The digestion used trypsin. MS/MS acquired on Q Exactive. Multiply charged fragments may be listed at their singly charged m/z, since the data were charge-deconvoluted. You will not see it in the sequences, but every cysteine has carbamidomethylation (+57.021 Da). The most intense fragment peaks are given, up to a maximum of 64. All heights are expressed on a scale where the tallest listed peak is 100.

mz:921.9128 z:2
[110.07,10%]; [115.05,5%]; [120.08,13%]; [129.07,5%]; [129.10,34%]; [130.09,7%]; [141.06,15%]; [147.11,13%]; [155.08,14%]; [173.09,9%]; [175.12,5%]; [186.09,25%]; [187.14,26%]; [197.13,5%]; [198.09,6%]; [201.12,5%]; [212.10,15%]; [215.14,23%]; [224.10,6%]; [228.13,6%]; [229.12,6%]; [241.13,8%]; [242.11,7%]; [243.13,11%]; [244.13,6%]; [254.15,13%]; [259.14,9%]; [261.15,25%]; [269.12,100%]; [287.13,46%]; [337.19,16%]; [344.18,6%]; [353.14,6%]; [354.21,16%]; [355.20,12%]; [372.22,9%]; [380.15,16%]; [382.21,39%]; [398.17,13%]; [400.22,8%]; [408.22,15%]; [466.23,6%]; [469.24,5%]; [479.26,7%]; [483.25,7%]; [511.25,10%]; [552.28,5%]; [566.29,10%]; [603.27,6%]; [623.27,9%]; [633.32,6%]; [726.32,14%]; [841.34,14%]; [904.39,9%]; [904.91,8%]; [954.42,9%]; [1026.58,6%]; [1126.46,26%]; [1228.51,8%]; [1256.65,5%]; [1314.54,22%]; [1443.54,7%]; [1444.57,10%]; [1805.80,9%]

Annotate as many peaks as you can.
115.05: b2
120.08: imm. F
129.07: GA internal
129.10: y1-H2O
130.09: y1-NH3
147.11: y1
155.08: AT-H2O internal
173.09: AT internal
186.09: b3
187.14: TI-CO internal
197.13: TI-H2O internal
201.12: DL-CO internal
215.14: TI internal
229.12: DL internal
243.13: IE internal
244.13: y2-NH3
259.14: a4
261.15: y2
269.12: b4-H2O
287.13: b4
344.18: TIE internal
372.22: a5
382.21: b5-H2O
400.22: b5
408.22: y3
479.26: y4
511.25: b6-H2O
566.29: y5
726.32: y6
841.34: y7
954.42: y8
1126.46: y10
1314.54: y12

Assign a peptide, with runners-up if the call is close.
1. GGATIESTGDLDCSAFNK | 0.99

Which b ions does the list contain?
b2, b3, b4 and b5.

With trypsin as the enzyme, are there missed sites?
No.

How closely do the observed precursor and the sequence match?
A theoretical m/z of 921.9124 puts the error at +0.5 ppm.